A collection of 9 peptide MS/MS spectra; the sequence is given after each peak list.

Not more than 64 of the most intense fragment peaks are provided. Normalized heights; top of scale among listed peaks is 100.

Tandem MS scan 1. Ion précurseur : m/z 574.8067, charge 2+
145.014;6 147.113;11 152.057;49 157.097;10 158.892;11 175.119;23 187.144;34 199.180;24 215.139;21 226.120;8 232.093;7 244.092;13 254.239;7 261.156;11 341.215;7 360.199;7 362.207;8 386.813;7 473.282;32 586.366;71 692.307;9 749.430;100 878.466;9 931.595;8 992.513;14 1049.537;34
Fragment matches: 157.097 [b2]; 175.119 [y1]; 244.092 [NE internal]; 360.199 [y3]; 473.282 [y4]; 586.366 [y5]; 749.430 [y6]; 878.466 [y7]; 992.513 [y8]; 1049.537 [y9]
Candidate: VGNEYIINAR 99%
PTMs: none | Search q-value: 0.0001 | Residues the ladder does not order: N8-A9

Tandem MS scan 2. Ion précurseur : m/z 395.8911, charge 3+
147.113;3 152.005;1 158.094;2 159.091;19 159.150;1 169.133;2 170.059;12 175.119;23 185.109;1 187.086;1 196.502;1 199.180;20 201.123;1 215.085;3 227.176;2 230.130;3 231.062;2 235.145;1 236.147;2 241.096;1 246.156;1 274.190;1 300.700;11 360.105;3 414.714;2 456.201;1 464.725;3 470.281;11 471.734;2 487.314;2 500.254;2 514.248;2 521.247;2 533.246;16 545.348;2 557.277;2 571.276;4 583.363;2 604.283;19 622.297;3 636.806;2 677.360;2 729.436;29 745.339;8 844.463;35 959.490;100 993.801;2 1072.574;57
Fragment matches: 158.094 [y1-NH3]; 175.119 [y1]; 199.180 [a2]; 227.176 [b2]; 231.062 [DD internal]; 274.190 [y2]; 300.700 [y5++]; 360.105 [DDE internal]; 470.281 [y4-NH3]; 471.734 [y8-NH3++]; 487.314 [y4]; 583.363 [y5-NH3]; 729.436 [y6]; 844.463 [y7]; 959.490 [y8]; 1072.574 [y9]
Candidate: LLDDEIGRVR 99%
PTMs: none | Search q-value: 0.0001 | Residues the ladder does not order: G7-R8

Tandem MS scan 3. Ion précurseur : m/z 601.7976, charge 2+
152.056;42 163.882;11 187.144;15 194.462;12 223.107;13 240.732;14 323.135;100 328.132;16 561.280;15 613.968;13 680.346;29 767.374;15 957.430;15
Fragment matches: 323.135 [b3]; 680.346 [y5]; 767.374 [y6]
Candidate: [-17.0265]-QPNLSPYC[+57.0215]LK 90%
PTMs: cyclisation to pyroglutamate on the N-terminus and carbamidomethylation on C8 | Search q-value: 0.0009 | Residues the ladder does not order: Q1-N3, P6-K10

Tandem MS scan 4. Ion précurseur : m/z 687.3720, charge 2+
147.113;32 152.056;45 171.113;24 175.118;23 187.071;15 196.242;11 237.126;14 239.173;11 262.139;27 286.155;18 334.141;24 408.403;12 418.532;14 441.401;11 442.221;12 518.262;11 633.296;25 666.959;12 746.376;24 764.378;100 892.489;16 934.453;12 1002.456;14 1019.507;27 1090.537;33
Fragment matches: 171.113 [b2]; 175.118 [y1]; 518.262 [y5]; 633.296 [y6]; 746.376 [y7]; 1019.507 [y10]; 1090.537 [y11]
Candidate: VALASSVLDGNATR 99%
PTMs: none | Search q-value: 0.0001 | Residues the ladder does not order: V1-A2, S5-V7, G10-T13

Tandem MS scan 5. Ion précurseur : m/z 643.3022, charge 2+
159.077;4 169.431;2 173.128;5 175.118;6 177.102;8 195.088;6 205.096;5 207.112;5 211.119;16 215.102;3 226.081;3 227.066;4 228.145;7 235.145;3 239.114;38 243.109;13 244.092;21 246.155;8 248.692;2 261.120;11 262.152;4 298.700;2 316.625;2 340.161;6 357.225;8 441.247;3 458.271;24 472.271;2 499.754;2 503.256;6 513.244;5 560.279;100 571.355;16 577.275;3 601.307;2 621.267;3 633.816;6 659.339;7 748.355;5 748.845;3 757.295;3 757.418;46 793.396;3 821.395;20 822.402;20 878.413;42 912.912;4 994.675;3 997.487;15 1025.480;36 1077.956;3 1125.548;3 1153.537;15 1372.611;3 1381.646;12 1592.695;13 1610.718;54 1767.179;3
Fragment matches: 211.119 [b2-NH3]; 228.145 [b2]; 243.109 [y2-H2O]; 244.092 [y2-NH3]; 261.120 [y2]; 472.271 [b4]; 513.244 [b9++]; 577.275 [b10++]; 601.307 [b5]; 793.396 [a7]; 821.395 [b7]; 822.402 [b7 isotope]; 878.413 [b8]; 997.487 [a9]; 1025.480 [b9]; 1125.548 [a10]; 1153.537 [b10]
Candidate: ARPFEGYGFQN 99%
PTMs: none | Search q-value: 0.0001 | Residues the ladder does not order: A1-R2, P3-F4, G6-Y7

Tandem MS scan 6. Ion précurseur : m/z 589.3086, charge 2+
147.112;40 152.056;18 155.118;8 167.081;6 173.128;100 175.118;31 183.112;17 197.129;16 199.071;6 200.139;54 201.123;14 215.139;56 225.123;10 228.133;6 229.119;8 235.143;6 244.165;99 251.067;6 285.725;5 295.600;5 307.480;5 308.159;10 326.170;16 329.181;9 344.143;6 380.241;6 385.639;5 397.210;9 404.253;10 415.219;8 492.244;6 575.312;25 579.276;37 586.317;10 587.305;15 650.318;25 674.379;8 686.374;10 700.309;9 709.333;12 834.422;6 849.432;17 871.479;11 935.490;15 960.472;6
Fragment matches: 147.112 [y1]; 173.128 [a2]; 183.112 [b2-H2O]; 200.139 [VQ-CO internal]; 201.123 [b2]; 228.133 [VQ internal]; 229.119 [DI internal]; 244.165 [y2]; 326.170 [IDP internal]; 329.181 [b3]; 344.143 [DID internal]; 492.244 [b4]; 587.305 [y5]; 686.374 [y6]; 849.432 [y7]; 960.472 [y8-NH3]
Candidate: TVQYVDIDPK 99%
PTMs: none | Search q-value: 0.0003 | Residues the ladder does not order: T1-V2, D6-D8

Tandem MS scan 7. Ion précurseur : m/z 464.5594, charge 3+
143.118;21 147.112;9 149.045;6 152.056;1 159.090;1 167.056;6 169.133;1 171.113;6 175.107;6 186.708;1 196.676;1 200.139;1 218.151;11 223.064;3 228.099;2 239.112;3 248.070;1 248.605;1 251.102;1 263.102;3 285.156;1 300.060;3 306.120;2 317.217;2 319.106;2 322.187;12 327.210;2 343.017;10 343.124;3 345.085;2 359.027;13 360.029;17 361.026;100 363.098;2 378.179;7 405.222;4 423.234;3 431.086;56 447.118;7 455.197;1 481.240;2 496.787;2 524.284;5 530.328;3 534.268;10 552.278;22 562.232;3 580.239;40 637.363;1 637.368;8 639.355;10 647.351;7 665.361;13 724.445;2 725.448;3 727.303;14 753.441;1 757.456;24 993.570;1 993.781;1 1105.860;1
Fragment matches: 147.112 [y1]; 200.139 [y2-H2O]; 218.151 [y2]; 319.106 [SC[+57.0215]A internal]; 322.187 [b3]; 345.085 [DSC[+57.0215]-H2O internal]; 363.098 [DSC[+57.0215] internal]; 378.179 [y3]; 405.222 [b4-H2O]; 423.234 [b4]; 481.240 [LHTE internal]; 524.284 [a5]; 534.268 [b5-H2O]; 552.278 [b5]; 562.232 [y5-H2O]; 580.239 [y5]; 637.368 [a6]; 647.351 [b6-H2O]; 665.361 [b6]; 727.303 [y6]
Candidate: ALHTELFDSC[+57.0215]AK 99%
PTMs: carbamidomethylation on C10 | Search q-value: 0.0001 | Residues the ladder does not order: A1-H3, D8-S9

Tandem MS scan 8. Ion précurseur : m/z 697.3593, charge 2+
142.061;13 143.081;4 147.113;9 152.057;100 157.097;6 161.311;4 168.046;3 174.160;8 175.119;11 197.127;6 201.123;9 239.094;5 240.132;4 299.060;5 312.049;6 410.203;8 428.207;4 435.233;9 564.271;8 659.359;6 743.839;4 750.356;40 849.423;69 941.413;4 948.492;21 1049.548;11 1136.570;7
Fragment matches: 157.097 [b2]; 175.119 [y1]; 201.123 [TV internal]; 240.132 [b3-H2O]; 428.207 [b5-H2O]; 435.233 [y3]; 564.271 [y4]; 750.356 [y5]; 849.423 [y6]; 948.492 [y7]; 1049.548 [y8]; 1136.570 [y9]
Candidate: VGTSTVVWEPYR 99%
PTMs: none | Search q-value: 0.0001 | Residues the ladder does not order: V1-G2, P10-Y11

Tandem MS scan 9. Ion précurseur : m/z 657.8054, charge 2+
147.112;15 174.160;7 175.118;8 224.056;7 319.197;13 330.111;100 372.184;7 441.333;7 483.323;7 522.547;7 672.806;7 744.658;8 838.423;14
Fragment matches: 147.112 [y1]; 319.197 [y3]; 330.111 [b3]; 838.423 [y7]
Candidate: [-17.0265]-QAM[+15.9949]FYQEVATK 90%
PTMs: cyclisation to pyroglutamate on the N-terminus and oxidation on M3 | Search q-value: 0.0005 | Residues the ladder does not order: Q1-M3, Y5-V8, A9-T10

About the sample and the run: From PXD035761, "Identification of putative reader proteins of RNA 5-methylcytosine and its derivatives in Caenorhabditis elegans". The sample derives from Caenorhabditis elegans. Enzyme: trypsin. Measured on Q Exactive. These are deconvoluted peaks, so an ion of higher charge, the precursor included, can appear at its 1+ m/z.